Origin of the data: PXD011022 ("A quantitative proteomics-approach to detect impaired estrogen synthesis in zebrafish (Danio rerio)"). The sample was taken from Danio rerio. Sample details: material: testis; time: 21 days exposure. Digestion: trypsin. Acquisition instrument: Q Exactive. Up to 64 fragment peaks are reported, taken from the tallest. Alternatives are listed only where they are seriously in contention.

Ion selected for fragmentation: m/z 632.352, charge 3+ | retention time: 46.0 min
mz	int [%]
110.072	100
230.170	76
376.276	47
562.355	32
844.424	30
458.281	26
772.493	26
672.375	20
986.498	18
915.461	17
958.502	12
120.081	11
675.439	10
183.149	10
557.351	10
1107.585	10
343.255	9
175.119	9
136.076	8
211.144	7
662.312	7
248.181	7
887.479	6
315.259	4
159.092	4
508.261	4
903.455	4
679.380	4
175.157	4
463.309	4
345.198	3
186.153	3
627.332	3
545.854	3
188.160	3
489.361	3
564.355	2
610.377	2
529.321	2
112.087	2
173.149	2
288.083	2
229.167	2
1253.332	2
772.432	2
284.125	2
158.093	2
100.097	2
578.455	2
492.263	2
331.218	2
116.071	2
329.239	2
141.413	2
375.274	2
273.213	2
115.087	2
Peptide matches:
  [TMT6plex]-IDVN[Deamidated]GDAAHPLWK[TMT6plex] (99%)
PTMs: a TMT 6/10/11-plex tag on the N-terminus, deamidation on N4 and a TMT 6/10/11-plex tag on K13
Intensity explained: 77%
Backbone bonds with an ion: 11 of 12
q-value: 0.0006
Protein's organism: Danio rerio
Order taken from the database: G5-D6
Explained peaks:
immonium H	110.072
immonium W	159.092
int PL-CO	183.149
int PL	211.144
cleaved tag	230.170
int N[Deamidated]GD	288.083
a1	315.259
b1	343.255
y1	376.276
b2	458.281
b3	557.351
y2	562.355
b4	672.375
y3	675.439
y4	772.493
b6	844.424
b7	915.461
a8	958.502
b8	986.498